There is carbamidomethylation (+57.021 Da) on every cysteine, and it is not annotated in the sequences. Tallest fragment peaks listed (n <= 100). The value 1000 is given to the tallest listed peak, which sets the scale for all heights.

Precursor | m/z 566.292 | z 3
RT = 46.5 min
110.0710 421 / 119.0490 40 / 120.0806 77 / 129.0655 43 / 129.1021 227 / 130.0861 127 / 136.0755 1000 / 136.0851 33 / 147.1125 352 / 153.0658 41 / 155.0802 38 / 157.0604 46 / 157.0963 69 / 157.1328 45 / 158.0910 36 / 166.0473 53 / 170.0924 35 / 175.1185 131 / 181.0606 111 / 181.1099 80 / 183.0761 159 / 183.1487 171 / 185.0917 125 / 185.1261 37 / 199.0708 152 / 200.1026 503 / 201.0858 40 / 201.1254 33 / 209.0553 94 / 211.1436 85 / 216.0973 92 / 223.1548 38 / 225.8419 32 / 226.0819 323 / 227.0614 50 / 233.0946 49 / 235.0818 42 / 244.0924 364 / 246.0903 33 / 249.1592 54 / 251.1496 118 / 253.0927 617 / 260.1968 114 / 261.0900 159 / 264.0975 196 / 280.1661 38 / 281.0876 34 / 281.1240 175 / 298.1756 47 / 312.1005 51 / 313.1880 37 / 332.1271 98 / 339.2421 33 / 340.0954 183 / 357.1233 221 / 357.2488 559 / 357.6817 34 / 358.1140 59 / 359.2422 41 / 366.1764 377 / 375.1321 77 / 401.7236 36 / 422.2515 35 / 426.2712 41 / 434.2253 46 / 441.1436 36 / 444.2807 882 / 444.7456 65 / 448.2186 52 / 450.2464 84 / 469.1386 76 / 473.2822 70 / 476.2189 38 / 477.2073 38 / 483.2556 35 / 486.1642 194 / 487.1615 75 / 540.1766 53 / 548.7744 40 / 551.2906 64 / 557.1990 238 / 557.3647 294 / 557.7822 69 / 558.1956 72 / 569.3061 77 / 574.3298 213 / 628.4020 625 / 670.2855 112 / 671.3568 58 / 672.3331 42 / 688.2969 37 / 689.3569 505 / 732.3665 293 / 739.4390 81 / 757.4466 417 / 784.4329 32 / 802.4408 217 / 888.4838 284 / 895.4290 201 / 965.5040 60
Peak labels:
175.1185 y1+ +R
359.2422 y3+ +AL
473.2822 y4+ +N
574.3298 y5+ +T
689.3569 y6+ +D
802.4408 y7+ +I
401.7236 y7++
965.5040 y8+ +Y
483.2556 y8++
569.3061 b6+
732.3665 b7+ +Y
895.4290 b8+ +Y
448.2186 b8++
158.0910 y1-NH3+
672.3331 y6-NH3+
784.4329 y7-H2O+
120.0806 b2-H2O++
450.2464 b5-H2O+
551.2906 b6-H2O+
357.6817 b7-H2O++
136.0755 immonium Y
Candidates:
- KQGGPTYYIDTNALR, probability 0.99
Modifications: none | Chemical formula: C75H117N21O24 | Monoisotopic mass: 1695.8580 Da | Taxon: Homo sapiens | Specificity: one end was not made by the enzyme | Order not fixed by the main ion series: K1-T6, A13-L14

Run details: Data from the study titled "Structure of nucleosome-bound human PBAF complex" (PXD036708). Sample from Homo sapiens. Conditions of this sample: strain: Expi293F; material: purified recombinant PBAF complex bound to acetylated nucleosome; treatment: DSS cross-linking with ADP-BeF3. The enzyme used for digestion was trypsin. Setup: Q Exactive, HCD.